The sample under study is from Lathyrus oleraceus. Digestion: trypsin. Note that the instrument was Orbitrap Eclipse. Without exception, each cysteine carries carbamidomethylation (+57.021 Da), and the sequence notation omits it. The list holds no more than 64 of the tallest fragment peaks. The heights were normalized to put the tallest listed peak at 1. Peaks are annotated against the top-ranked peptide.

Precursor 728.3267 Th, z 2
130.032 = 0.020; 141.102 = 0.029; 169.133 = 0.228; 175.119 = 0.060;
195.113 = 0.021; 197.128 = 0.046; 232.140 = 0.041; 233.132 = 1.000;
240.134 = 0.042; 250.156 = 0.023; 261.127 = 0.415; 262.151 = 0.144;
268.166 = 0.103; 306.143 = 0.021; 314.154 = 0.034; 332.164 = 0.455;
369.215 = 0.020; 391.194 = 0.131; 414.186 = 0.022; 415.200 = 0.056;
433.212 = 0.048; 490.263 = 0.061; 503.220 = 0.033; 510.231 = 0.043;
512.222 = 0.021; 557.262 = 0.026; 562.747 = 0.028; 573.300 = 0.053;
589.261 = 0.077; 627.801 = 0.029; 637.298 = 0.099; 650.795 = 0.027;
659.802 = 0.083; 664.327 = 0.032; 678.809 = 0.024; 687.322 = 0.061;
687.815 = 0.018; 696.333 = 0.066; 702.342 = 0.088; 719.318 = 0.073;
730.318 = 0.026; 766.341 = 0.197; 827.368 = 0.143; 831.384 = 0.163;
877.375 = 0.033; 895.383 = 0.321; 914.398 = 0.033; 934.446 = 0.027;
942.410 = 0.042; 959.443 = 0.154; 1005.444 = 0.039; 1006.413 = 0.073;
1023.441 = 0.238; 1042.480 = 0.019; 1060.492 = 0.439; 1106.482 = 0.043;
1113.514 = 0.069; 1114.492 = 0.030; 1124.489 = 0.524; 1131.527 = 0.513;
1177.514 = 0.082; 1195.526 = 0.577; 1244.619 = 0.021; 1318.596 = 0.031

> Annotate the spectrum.
175.12 y1 +R; 262.15 y2 +S; 391.19 y3 +E; 490.26 y4 +V; 637.30 y5 +M[+15.9949]; 766.34 y6 +E; 895.38 y7 +E; 1023.44 y8 +Q; 512.22 y8++; 1124.49 y9 +T; 562.75 y9++; 1195.53 y10 +A; 261.13 b2 +M[+15.9949]I; 332.16 b3 +A; 433.21 b4 +T; 573.30 y5-CH4SO; 702.34 y6-CH4SO; 831.38 y7-CH4SO; 877.38 y7-H2O; 959.44 y8-CH4SO; 1006.41 y8-NH3; 503.22 y8-H2O++; 1060.49 y9-CH4SO; 1106.48 y9-H2O; 1131.53 y10-CH4SO; 1177.51 y10-H2O; 589.26 y10-H2O++; 1244.62 y11-CH4SO; 197.13 b2-CH4SO; 268.17 b3-CH4SO; 314.15 b3-H2O; 369.22 b4-CH4SO; 415.20 b4-H2O; 233.13 a2; 719.32 parent-H2O++

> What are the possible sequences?
- M[+15.9949]IATQEEM[+15.9949]VESR (very strong)

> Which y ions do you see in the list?
y1, y2, y3, y4, y5, y6, y7, y8, y9 and y10.

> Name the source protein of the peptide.
NADH dehydrogenase [ubiquinone] 1 beta subcomplex subunit 7 (KIW84_066230, A0A9D5A8C7, Pisum sativum), residues 10 to 21.

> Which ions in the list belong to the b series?
b2, b3 and b4.

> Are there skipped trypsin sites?
No missed cleavages.